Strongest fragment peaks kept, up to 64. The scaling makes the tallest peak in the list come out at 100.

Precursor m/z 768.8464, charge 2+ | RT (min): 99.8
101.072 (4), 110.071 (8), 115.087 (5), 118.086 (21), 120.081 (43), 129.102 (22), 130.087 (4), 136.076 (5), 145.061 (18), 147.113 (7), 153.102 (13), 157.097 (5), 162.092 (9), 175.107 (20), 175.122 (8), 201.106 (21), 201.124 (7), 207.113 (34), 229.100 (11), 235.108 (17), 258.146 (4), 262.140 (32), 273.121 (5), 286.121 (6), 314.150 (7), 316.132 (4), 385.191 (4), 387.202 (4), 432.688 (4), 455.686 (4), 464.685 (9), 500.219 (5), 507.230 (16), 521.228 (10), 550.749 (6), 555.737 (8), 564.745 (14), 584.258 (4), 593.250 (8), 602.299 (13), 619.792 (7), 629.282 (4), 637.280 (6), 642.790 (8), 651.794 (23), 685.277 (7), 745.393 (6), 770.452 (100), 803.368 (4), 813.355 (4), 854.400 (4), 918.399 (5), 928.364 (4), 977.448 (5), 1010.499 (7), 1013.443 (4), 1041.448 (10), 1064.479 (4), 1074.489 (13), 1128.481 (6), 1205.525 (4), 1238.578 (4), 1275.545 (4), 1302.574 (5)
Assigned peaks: 110.07 imm. H; 118.09 y(1); 120.08 imm. F; 157.10 y(2)-H2O; 175.11 y(2); 207.11 a(2); 235.11 b(2); 258.15 SGL internal; 262.14 y(3); 286.12 PMG internal; 314.15 b(3)-H2O; 316.13 SPM internal; 385.19 PMGV internal; 500.22 PMGVD internal; 619.79 y(13)-CH4SO²⁺; 637.28 PMGVDH internal; 642.79 y(13)-H2O²⁺; 651.79 y(13)²⁺; 803.37 y(8); 854.40 y(9)-CH4SO; 918.40 y(9); 1041.45 b(10)-CH4SO; 1074.49 y(11); 1205.53 y(12); 1238.58 y(13)-CH4SO; 1275.55 b(12); 1302.57 y(13)
ID: FSPMGVDHM(+15.99)SGLSGV, probability 99%
Modified residues: oxidation on M9 | Monoisotopic mass: 1535.6749 Da | Precursor error: +2.2 ppm | Intensity explained: 44% | From protein: ELAV-like protein 1 (ELAVL1, Q15717) | Measured neutral mass: 1535.678 Da | Order not shown by the fragments: F1-S2, G5-V6, H8-L12

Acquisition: This one is from Homo sapiens. Recorded for this sample: strain: primary erythroid progenitor (CFU-E) cells; material: whole cell lysate; clinical group: healthy donor; treatment: unstimulated, growth factor deprived; method: label-free LC-MS/MS, Q Exactive. The fragments were produced by HCD.